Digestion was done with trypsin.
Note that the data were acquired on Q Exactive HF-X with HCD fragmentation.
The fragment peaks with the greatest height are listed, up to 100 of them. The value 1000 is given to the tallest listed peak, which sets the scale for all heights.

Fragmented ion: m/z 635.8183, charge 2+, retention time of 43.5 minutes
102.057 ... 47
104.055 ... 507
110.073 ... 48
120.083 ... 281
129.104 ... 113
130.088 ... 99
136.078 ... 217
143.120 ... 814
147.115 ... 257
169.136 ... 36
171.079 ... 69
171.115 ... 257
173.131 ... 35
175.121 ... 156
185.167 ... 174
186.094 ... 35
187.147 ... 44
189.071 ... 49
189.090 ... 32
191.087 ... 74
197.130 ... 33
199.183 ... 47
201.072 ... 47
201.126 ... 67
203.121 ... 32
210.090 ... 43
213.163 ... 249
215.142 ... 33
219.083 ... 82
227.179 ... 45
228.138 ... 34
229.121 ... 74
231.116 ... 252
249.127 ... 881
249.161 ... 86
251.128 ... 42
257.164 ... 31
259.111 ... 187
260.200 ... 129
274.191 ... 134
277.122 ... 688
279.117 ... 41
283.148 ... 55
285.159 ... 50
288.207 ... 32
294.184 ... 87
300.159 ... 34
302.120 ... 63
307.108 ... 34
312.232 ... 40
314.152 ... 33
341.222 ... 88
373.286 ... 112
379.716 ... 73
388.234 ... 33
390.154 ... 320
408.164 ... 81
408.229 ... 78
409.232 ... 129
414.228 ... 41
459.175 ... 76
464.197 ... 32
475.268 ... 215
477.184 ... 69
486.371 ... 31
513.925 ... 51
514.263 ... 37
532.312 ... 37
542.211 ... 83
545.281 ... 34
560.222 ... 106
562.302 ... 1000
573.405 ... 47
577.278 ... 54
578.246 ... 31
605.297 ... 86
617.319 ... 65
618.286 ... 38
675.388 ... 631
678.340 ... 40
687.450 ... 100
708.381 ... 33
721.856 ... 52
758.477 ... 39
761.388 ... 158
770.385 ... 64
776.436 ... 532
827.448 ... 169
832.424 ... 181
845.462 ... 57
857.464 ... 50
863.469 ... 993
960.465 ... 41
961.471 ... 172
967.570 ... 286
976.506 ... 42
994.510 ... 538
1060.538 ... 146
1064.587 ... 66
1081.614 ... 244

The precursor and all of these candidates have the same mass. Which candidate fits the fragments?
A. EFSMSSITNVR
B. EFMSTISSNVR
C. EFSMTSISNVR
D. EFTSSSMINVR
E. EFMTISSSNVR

Option: B; peptide: EFMSTISSNVR. Matched b and y fragment ions: 6 for A, 11 for B, 8 for C, 5 for D and 9 for E.

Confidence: almost certain, 99%
Labelled peaks: 102.057 a1, 104.055 immonium M, 120.083 immonium F, 171.079 int(ST-H2O), 173.131 int(IS-CO), 175.121 y1, 187.147 int(TI-CO), 189.090 int(ST), 191.087 int(MS-CO), 197.130 int(TI-H2O), 201.072 int(MS-H2O), 201.126 int(IS), 215.142 int(TI), 219.083 int(MS), 249.127 a2, 257.164 y2-NH3, 259.111 b2-H2O, 274.191 y2, 277.122 b2, 279.117 int(FM), 379.716 y7-H2O++, 388.234 y3, 390.154 b3-H2O, 408.164 b3, 475.268 y4, 477.184 b4-H2O, 545.281 y5-NH3, 562.302 y5, 675.388 y6, 776.436 y7, 845.462 y8-H2O, 863.469 y8, 976.506 y9-H2O, 994.510 y9